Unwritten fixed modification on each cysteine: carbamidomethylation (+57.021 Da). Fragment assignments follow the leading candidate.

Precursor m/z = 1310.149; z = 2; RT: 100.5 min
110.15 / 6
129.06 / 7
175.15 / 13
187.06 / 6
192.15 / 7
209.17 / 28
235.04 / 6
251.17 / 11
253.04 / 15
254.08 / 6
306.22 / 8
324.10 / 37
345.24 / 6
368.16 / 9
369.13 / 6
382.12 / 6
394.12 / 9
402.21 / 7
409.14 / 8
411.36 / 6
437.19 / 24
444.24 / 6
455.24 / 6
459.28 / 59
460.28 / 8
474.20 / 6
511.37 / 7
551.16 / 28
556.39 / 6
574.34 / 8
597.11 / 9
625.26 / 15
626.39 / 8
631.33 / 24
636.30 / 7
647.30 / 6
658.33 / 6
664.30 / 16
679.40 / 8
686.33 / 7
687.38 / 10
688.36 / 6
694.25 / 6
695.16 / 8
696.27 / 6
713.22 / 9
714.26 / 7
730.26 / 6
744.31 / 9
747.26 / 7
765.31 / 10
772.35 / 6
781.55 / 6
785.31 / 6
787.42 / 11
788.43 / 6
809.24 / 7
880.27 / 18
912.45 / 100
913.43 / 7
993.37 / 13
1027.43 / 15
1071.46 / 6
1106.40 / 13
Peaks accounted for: 175.15 = y1 +R | 345.24 = y3 +LG | 402.21 = y4 +G | 459.28 = y5 +G | 574.34 = y6 +N(deam) | 631.33 = y7 +G | 744.31 = y8 +L | 912.45 = y10 +PA | 1027.43 = y11 +D | 209.17 = b2 +AH | 324.10 = b3 +D | 437.19 = b4 +I | 551.16 = b5 +N | 664.30 = b6 +L | 765.31 = b7 +T | 880.27 = b8 +D | 993.37 = b9 +L | 1106.40 = b10 +L | 556.39 = y6-H2O | 306.22 = b3-H2O | 647.30 = b6-NH3 | 747.26 = b7-H2O | 409.14 = a4 | 636.30 = a6 | 110.15 = imm. H | 460.28 = y5 isotope | 913.43 = y10 isotope
Best match: AHDINLTDLLEEEVDPALGN(deam)GGLGR
Estimated probability: 0.98
Mods: deamidation on N20
Molecular formula: C111H179N31O42
Calculated mass: 2618.2824 Da
Share of listed intensity explained: 64%
Observed mass: 2618.283 Da
Residues the ladder does not order: A1-H2, E11-V14, P16-A17, L23-G24

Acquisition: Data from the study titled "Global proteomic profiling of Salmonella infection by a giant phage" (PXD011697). Sample origin: Salmonella phage SPN3US. The sample: material: cells; medium: M9CA medium with glucose. Digestion was done with trypsin. Recorded on Orbitrap Fusion Lumos. Expect fragment mass errors of up to 0.5 m/z.